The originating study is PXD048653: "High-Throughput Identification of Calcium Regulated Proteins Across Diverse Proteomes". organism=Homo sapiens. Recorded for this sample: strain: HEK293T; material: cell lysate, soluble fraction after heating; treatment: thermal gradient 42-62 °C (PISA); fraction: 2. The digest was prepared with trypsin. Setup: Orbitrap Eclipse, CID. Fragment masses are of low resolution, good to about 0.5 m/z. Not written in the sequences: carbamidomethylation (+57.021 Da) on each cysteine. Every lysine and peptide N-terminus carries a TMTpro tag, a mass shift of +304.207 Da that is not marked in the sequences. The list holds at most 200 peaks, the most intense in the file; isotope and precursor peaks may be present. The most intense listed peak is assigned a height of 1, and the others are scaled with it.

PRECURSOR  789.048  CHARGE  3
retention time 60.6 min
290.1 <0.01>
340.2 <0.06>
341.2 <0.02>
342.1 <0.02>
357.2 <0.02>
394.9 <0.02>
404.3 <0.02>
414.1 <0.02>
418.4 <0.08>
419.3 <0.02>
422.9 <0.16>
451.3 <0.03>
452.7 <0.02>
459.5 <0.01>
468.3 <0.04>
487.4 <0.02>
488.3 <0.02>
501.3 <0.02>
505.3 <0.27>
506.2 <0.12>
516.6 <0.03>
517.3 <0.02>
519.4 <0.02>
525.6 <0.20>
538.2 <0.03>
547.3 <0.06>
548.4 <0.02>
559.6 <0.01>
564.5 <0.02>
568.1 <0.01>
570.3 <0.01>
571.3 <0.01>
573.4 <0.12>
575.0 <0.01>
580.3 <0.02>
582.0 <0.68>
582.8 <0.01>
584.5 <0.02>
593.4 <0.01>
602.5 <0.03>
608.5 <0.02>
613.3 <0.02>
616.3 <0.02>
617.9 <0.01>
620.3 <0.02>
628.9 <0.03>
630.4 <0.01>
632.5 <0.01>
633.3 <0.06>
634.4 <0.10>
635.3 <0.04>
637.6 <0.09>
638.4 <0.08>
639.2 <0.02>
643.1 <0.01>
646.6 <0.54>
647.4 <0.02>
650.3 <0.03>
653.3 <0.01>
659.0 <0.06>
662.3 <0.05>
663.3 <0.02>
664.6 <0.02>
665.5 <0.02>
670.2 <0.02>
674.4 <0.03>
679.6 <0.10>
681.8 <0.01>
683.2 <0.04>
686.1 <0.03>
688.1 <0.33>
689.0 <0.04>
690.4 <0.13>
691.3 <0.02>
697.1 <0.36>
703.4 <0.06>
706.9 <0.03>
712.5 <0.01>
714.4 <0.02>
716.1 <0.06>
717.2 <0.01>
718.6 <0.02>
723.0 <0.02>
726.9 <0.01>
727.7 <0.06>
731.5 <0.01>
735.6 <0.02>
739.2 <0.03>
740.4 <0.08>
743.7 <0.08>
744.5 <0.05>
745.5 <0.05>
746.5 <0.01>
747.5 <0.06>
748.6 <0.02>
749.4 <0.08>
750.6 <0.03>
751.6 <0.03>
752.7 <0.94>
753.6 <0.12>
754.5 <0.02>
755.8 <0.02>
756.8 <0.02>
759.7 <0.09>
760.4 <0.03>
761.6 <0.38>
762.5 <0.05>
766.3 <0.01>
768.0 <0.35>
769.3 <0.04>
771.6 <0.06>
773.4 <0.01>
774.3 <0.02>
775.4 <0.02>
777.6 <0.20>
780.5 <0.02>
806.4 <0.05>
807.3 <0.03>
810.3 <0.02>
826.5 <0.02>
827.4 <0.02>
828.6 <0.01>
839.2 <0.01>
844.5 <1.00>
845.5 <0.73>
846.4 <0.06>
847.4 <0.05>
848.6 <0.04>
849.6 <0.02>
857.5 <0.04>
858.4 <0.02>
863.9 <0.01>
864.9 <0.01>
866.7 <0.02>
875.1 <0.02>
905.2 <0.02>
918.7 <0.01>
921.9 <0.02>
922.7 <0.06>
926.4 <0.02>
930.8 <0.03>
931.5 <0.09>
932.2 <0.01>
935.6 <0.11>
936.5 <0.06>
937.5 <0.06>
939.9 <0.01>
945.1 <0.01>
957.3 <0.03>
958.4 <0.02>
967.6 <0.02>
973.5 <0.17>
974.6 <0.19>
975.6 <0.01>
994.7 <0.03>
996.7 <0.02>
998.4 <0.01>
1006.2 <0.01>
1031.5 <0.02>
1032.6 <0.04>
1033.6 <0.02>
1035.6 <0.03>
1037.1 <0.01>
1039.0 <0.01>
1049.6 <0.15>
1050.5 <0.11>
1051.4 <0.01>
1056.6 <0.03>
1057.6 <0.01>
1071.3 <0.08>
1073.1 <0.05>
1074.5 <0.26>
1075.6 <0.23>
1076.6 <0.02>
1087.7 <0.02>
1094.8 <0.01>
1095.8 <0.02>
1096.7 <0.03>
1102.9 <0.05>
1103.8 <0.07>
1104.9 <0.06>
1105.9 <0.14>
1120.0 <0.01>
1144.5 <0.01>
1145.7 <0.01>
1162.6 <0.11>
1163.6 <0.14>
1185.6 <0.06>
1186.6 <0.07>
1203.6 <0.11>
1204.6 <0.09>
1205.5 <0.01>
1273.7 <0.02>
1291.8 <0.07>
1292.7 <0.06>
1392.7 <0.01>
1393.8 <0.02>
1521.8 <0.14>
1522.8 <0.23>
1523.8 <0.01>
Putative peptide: IEDSGENLETEPLESQDR (confident)
Modified residues: only the fixed ones
Chemical formula: C91[13C]7H158N24[15N]2O41
Calculated monoisotopic mass: 2364.1253 Da
Share of listed intensity explained: 52%
Backbone bonds with an ion: 14 of 17
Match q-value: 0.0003
Source protein: Ribonuclease P protein subunit p38 (RPP38, P78345)
Location: 212-229
Residues the ladder does not order: S15-R18
Annotation:
844.5,y7
752.7,b11-H2O++
582.0,b8++
646.6,b9++
761.6,b11++
697.1,b10++
688.1,b10-H2O++
505.3,y4
1074.5,y9
974.6,y17++ or b15++
973.5,y8
422.9,y7++
1049.6,b7
1521.8,b11
506.2,y4 M+1
935.6,b6
1050.5,b7 M+1
1162.6,b8
1203.6,y10
634.4,y5
1204.6,y10 M+1
637.6,b9-H2O++
749.4,b4
418.4,b1
1291.8,b9
659.0,y11++
1292.7,b9 M+1
547.3,b2
936.5,b6 M+1
747.5,y6
662.3,b3
806.4,b5
635.3,y5 M+1
602.5,y10++
748.6,y6 M+1
663.3,b3 M+1
419.3,b1 M+1
1031.5,b7-H2O
548.4,b2 M+1